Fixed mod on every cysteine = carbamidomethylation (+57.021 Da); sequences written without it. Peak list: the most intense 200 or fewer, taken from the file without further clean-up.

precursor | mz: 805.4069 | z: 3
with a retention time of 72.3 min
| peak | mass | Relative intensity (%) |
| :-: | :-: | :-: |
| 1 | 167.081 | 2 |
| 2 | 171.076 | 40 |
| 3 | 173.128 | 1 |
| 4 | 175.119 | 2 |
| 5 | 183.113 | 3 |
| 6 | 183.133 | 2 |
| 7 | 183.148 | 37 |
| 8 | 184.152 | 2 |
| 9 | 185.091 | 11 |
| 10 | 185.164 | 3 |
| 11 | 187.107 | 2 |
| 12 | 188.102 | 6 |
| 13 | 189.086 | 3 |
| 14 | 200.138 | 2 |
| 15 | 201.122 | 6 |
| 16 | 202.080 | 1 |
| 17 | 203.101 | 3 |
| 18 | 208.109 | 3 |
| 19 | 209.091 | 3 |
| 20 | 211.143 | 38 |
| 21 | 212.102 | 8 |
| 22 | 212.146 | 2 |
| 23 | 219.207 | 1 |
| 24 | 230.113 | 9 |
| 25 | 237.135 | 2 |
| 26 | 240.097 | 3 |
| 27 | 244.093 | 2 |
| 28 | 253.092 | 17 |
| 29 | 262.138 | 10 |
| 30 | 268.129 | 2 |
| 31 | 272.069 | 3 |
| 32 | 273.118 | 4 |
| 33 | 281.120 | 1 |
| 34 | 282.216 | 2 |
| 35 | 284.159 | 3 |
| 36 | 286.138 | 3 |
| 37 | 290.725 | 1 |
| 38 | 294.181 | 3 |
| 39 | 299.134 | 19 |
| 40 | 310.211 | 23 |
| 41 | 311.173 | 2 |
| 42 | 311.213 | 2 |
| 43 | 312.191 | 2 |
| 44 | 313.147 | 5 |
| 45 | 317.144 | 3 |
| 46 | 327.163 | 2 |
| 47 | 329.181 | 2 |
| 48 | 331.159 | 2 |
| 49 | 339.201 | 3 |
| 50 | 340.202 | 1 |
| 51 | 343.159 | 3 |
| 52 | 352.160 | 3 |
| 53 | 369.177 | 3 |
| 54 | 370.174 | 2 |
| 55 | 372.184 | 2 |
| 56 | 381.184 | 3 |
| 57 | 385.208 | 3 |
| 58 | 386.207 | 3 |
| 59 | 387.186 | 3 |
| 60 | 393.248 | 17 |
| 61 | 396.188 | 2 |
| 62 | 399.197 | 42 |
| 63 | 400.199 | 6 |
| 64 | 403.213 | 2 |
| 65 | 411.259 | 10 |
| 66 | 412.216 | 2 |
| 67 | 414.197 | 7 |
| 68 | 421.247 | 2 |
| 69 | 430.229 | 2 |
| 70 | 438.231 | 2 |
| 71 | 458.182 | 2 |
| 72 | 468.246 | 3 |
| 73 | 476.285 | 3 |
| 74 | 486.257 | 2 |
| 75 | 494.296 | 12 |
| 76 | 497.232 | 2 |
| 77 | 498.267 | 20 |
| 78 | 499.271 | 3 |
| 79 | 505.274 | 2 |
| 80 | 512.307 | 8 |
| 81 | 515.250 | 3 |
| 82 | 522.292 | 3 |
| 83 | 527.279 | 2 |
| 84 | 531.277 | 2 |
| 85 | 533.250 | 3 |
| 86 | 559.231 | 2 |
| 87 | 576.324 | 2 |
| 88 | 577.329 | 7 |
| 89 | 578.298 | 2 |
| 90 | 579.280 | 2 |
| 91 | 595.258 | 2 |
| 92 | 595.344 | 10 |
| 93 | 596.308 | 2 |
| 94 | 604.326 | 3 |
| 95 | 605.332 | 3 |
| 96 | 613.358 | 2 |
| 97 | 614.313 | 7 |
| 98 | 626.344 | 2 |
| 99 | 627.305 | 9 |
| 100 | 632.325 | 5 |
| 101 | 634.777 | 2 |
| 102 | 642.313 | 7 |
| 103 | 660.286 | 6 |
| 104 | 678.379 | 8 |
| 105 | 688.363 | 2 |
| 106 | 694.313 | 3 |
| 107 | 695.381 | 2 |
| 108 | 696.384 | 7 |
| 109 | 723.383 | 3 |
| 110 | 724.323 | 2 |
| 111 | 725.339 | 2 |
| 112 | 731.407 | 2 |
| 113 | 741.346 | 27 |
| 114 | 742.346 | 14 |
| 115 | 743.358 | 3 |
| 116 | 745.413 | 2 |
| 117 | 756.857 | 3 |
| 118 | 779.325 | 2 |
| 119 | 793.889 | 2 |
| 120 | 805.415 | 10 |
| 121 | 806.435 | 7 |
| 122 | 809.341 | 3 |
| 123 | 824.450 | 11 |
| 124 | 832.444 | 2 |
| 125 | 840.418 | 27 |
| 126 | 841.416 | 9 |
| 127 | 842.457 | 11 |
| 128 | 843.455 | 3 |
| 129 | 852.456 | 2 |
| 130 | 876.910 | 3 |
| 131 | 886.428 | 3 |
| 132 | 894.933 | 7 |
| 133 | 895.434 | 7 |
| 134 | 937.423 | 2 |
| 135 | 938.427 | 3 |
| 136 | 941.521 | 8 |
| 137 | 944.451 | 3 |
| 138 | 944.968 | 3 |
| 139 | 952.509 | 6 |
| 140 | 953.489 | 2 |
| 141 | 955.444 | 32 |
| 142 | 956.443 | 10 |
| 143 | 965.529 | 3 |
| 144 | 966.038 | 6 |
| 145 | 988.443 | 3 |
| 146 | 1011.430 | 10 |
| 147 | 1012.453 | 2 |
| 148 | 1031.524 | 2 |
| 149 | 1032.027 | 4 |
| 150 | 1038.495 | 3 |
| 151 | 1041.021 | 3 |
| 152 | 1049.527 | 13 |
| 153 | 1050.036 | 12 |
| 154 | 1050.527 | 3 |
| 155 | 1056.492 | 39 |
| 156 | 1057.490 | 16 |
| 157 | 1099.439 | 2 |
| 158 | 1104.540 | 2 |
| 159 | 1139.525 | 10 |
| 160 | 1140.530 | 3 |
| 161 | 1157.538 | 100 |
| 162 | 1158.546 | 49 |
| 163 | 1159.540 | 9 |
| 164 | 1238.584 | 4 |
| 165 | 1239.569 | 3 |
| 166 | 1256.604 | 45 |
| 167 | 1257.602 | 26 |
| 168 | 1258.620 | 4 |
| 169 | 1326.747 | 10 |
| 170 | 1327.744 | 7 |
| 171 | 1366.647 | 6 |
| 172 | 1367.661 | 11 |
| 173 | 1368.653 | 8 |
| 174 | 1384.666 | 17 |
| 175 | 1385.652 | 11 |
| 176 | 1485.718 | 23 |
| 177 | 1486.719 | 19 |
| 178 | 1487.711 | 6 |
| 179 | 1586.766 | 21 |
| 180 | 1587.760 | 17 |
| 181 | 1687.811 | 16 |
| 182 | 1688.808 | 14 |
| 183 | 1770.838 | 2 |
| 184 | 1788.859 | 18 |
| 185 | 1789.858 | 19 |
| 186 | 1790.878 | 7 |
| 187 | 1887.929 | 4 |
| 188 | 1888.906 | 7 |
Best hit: STQPIVTTTTQVTTDVNEVHDK
Conf.: very high
Precursor mass error: +0.7 ppm | Bond coverage: 19 of 21 | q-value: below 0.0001 | From protein: LLGL (MEDL_60096, A0A8S3UQ39) | Protein positions: 965-986
Peak annotations: 171.076 is b2-H2O+, 173.128 is internal VT-CO, 183.113 is internal VT-H2O, 183.148 is internal PI-CO, 184.152 is internal PI-CO isotope, 185.091 is internal TT-H2O, 189.086 is b2+, 201.122 is internal VT, 203.101 is internal TT, 211.143 is internal PI, 212.102 is internal TQ-H2O, 212.146 is internal PI isotope, 230.113 is internal TQ, 237.135 is internal VH, 244.093 is internal NE, 253.092 is internal HD, 262.138 is y2+, 299.134 is b3-H2O+, 310.211 is internal PIV, 311.173 is internal TQV-H2O, 311.213 is internal PIV isotope, 313.147 is internal TTQ-H2O, 317.144 is b3+, 327.163 is internal TQP, 329.181 is internal TQV, 331.159 is internal TTQ, 339.201 is internal QPI, 340.202 is internal QPI isotope, 343.159 is internal VNE, 352.160 is internal VHD, 381.184 is y3-H2O+, 396.188 is b4-H2O+, 399.197 is y3+, 400.199 is y3+ isotope, 411.259 is internal PIVT, 414.197 is b4+, 430.229 is internal TTQV, 498.267 is y4+, 499.271 is y4+ isotope, 512.307 is internal PIVTT, 527.279 is b5+, 579.280 is y10++, 626.344 is b6+, 627.305 is y5+, 724.323 is y6-NH3+, 741.346 is y6+, 742.346 is y6+ isotope, 793.889 is y14++, 840.418 is y7+, 841.416 is y7+ isotope, 886.428 is y16-NH3++, 894.933 is y16++, 895.434 is y16++ isotope, 937.423 is y8-H2O+, 938.427 is y8-NH3+, 955.444 is y8+, 956.443 is y8+ isotope, 1041.021 is y19-NH3++, 1049.527 is y19++, 1050.036 is y19++ isotope, 1056.492 is y9+, 1057.490 is y9+ isotope, 1139.525 is y10-H2O+, 1140.530 is y10-H2O+ isotope, 1157.538 is y10+, 1158.546 is y10+ isotope, 1159.540 is y10+ 2nd isotope, 1238.584 is y11-H2O+, 1239.569 is y11-NH3+, 1256.604 is y11+, 1257.602 is y11+ isotope, 1366.647 is y12-H2O+, 1384.666 is y12+, 1485.718 is y13+, 1486.719 is y13+ isotope, 1487.711 is y13+ 2nd isotope, 1586.766 is y14+, 1587.760 is y14+ isotope, 1687.811 is y15+, 1688.808 is y15+ isotope, 1788.859 is y16+, 1789.858 is y16+ isotope, 1887.929 is y17+

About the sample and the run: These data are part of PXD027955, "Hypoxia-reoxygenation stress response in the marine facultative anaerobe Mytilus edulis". Sample from Mytilus edulis. Experimental condition: material: digestive gland mitochondria; extract: phosphoprotein enrichment; treatment: normoxic control. Digest: trypsin. Instrument = Q Exactive.